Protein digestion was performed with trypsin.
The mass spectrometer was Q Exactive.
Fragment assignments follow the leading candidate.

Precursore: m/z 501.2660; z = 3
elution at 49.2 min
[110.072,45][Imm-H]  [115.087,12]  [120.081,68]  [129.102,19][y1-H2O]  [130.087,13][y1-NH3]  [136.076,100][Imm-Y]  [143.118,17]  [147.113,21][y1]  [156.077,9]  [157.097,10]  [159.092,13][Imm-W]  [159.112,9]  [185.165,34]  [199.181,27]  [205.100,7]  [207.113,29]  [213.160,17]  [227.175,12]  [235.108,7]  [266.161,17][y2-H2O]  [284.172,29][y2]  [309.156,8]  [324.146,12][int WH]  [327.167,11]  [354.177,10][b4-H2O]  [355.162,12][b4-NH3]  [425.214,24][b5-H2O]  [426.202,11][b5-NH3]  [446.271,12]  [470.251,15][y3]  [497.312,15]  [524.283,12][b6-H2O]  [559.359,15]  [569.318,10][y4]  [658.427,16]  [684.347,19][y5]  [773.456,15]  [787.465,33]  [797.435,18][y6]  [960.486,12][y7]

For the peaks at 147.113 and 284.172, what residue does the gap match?
The gap is 137.059, which matches histidine (H), residue mass 137.059.

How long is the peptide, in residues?
13 residues long.

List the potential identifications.
QGSVAVYLDVWHK (confidence 0.99)
Likely co-fragmented peptide: VLEVLLSAR, charge 2, m/z 500.32; its peaks: b2 = 213.160 | y4 = 446.271 | y5 = 559.359 | y6 = 658.427 | y7 = 787.465